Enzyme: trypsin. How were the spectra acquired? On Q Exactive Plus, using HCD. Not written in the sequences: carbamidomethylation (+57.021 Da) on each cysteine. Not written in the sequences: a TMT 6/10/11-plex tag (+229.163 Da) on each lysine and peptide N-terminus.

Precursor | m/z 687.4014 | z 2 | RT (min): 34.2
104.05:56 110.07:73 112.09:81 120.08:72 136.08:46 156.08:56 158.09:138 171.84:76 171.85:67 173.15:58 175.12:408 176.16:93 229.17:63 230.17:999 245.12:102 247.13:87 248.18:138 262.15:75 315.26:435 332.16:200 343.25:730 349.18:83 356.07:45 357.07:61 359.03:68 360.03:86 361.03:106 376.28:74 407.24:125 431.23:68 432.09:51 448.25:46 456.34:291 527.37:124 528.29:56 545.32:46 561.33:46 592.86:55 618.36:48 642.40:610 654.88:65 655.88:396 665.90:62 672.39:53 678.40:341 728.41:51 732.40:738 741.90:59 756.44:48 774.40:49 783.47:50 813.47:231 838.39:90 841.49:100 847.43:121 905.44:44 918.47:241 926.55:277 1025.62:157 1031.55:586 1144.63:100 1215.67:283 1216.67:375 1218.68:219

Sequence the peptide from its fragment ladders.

The uncharged mass of the precursor at m/z 687.4014 (2+) is 1372.788 Da.

y ions in order from the C-terminus, measured from water plus a proton (19.018):
y1 175.12: +156.10 = R
y2 262.15: +87.03 = S
y3 349.18: +87.03 = S
y4 448.25: +99.07 = V
y5 561.33: +113.08 = L/I
y6 618.36: +57.03 = G
y7 732.40: +114.04 = N
y8 847.43: +115.03 = D
y9 918.47: +71.04 = A
y10 1031.55: +113.08 = L/I
From the final y ion to the full peptide (MH+): 342.25 = L/I with the terminal +229.16

From the N-terminus, the b series, with one proton (1.007) as its origin:
b1 343.25: +342.24 = L/I with the terminal +229.16
b2 456.34: +113.09 = L/I
b3 527.37: +71.03 = A
b4 642.40: +115.03 = D
b5 756.44: +114.04 = N
b6 813.47: +57.03 = G
b7 926.55: +113.08 = L/I
b8 1025.62: +99.07 = V
Mass difference, last b ion to MH+ minus H2O: 330.16 = an unresolved gap

The match is the peptide ILADNGLVSSR. Its calculated mass is 1372.788 Da. The ladders do not distinguish L from I.

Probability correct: 0.99
Ion assignments: 175.12 is y1; 262.15 is y2; 349.18 is y3; 448.25 is y4; 561.33 is y5; 618.36 is y6; 732.40 is y7; 847.43 is y8; 918.47 is y9; 1031.55 is y10; 343.25 is b1; 456.34 is b2; 527.37 is b3; 642.40 is b4; 756.44 is b5; 813.47 is b6; 926.55 is b7; 1025.62 is b8; 158.09 is y1-NH3; 245.12 is y2-NH3; 332.16 is y3-NH3; 431.23 is y4-NH3; 315.26 is a1; 678.40 is p-H2O 2+; 112.09 is imm(R-NH3); 230.17 is cleaved tag